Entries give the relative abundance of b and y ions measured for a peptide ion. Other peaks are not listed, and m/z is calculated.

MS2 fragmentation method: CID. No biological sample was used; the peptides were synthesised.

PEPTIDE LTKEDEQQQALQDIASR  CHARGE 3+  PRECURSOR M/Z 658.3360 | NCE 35
215.139,3 b2
236.642,1 b4++
262.151,13 y2
333.188,25 y3
343.234,4 b3
345.182,6 y6++
401.725,9 y7++
422.706,3 b7++
437.243,3 y8++
446.272,22 y4
472.277,5 b4
486.735,13 b8++
501.272,8 y9++
550.765,26 b9++
561.299,60 y5
565.302,11 y10++
586.283,53 b10++
587.304,18 b5
629.331,21 y11++
642.825,33 b11++
689.358,100 y6
693.852,4 y12++
706.854,33 b12++
716.346,12 b6
751.366,2 y13++
764.368,32 b13++
802.442,66 y7
815.887,3 y14++
820.910,25 b14++
844.405,16 b7
856.429,27 b15++
873.479,48 y8
879.935,17 y15++
899.945,7 b16++
930.458,9 y16++
972.463,12 b8
1001.537,13 y9
1100.522,5 b9
1171.559,8 b10
1284.643,5 b11

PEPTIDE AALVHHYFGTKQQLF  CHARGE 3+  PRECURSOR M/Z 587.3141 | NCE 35
166.086,2 y1
256.166,5 b3
279.170,4 y2
355.234,3 b4
382.719,8 y6++
396.711,7 b7++
470.245,26 b8++
484.764,7 y8++
492.293,4 b5
498.756,7 b9++
535.287,3 y4
549.280,5 b10++
566.295,10 y9++
613.327,5 b11++
629.352,9 b6
634.825,3 y10++
663.382,3 y5
677.357,7 b12++
703.354,28 y11++
741.386,29 b13++
752.888,28 y12++
764.430,4 y6
792.415,5 b7
797.928,100 b14++
809.430,41 y13++
821.452,15 y7
844.949,4 y14++
939.484,4 b8
968.520,5 y8
1097.553,1 b10

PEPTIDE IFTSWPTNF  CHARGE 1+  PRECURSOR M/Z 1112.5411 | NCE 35
381.177,1 y3
478.230,100 y4
635.319,12 b5
664.309,17 y5
732.372,2 b6
751.341,4 y6
833.419,1 b7
852.389,5 y7
947.462,11 b8

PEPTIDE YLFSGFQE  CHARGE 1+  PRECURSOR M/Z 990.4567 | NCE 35
423.187,21 y3
424.223,3 b3
480.209,7 y4
511.255,8 b4
567.241,84 y5
568.277,30 b5
714.309,75 y6
715.345,74 b6
827.393,2 y7
843.404,100 b7

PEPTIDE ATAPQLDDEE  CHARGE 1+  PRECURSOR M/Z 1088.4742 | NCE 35
469.241,2 b5
582.325,5 b6
620.241,3 y5
697.352,6 b7
748.300,1 y6
812.378,9 b8
845.352,100 y7
916.389,36 y8
941.421,27 b9

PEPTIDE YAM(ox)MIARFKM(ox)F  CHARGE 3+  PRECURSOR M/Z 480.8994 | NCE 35
166.086,29 y1
221.112,2 y3++
235.108,20 b2
313.122,15 y2
372.697,6 y5++
382.143,9 b3
408.215,6 y6++
427.207,14 b7++
441.217,3 y3
464.757,12 y7++
500.741,6 b8++
513.184,2 b4
530.278,32 y8++
588.285,58 y4
603.795,100 y9++
638.306,20 b10++
639.314,74 y10++
697.305,3 b6

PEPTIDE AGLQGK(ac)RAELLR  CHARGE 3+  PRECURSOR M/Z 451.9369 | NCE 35
175.119,2 y1
242.150,13 b3
288.203,2 y2
299.171,2 b6++
370.208,8 b4
377.222,4 b7++
379.238,14 y6++
401.287,6 y3
412.741,3 b8++
427.230,1 b5
464.290,8 y7++
477.262,4 b9++
492.801,100 y8++
530.330,4 y4
533.804,2 b10++
556.830,67 y9++
597.336,2 b6
601.367,3 y5
613.372,15 y10++
641.883,15 y11++

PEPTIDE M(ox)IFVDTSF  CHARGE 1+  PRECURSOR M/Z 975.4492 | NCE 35
408.195,37 b3
469.193,2 y4
507.264,37 b4
568.261,12 y5
622.291,38 b5
715.330,31 y6
723.338,95 b6
810.370,100 b7
828.414,6 y7

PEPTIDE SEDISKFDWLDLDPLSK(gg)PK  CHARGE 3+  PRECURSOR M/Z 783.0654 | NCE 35
244.166,11 y2
330.664,8 b6++
332.109,27 b3
343.713,11 y5++
392.240,100 y6++
445.193,14 b4
449.753,12 y7++
486.303,26 y3
506.295,12 y8++
532.225,9 b5
554.751,9 b9++
563.809,12 y9++
573.336,63 y4
611.293,15 b10++
620.351,13 y10++
660.320,21 b6
668.806,80 b11++
686.420,23 y5
713.390,12 y11++
725.348,28 b12++
770.904,6 y12++
807.388,9 b7
831.388,8 b14++
844.438,8 y13++
887.930,5 b15++
898.499,94 y7
908.486,7 y14++
922.415,29 b8
931.446,10 b16++
952.002,33 y15++
1008.544,18 y16++
1011.583,31 y8
1052.515,36 b17++
1066.057,47 y17++
1101.042,2 b18++
1108.495,40 b9
1126.610,34 y9
1221.579,32 b10
1239.694,1 y10
1336.606,26 b11
1449.690,7 b12
1564.717,31 b13

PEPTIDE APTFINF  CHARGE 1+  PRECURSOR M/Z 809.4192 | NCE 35
270.145,2 b3
280.129,4 y2
393.213,5 y3
417.213,28 b4
530.297,100 b5
540.282,5 y4
641.329,5 y5
644.340,56 b6
738.382,9 y6

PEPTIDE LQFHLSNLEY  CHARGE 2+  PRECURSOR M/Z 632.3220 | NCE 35
182.081,3 y1
242.150,5 b2
311.124,5 y2
389.218,1 b3
420.722,3 b7++
424.208,2 y3
477.264,9 b8++
526.277,3 b4
538.251,2 y4
541.785,100 b9++
639.361,4 b5
726.393,6 b6
738.367,1 y6
840.436,10 b7
875.426,1 y7
953.520,35 b8
1022.494,7 y8
1082.563,28 b9

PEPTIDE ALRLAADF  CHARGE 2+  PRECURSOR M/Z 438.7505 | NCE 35
166.086,44 y1
185.128,3 b2
263.179,6 b5++
281.113,37 y2
341.230,11 b3
352.150,17 y3
356.211,21 b7++
423.187,3 y4
454.314,5 b4
525.351,36 b5
536.271,9 y5
596.388,50 b6
692.373,14 y6
711.415,100 b7

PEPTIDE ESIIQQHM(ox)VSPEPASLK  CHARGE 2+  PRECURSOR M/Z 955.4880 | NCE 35
347.229,8 y3
443.250,4 b4
515.319,88 y5
571.309,4 b5
644.361,4 y6
699.367,4 b6
734.367,12 y13++
741.414,67 y7
782.377,4 b14++
790.909,29 y14++
825.893,4 b15++
828.446,100 y8
836.426,25 b7
847.451,12 y15++
882.435,12 b16++
890.967,38 y16++
927.515,50 y9
983.461,17 b8
1074.550,38 y10
1082.530,62 b9
1169.562,38 b10
1211.609,62 y11
1266.615,4 b11
1339.667,21 y12
1395.657,67 b12
1467.726,17 y13
1563.747,12 b14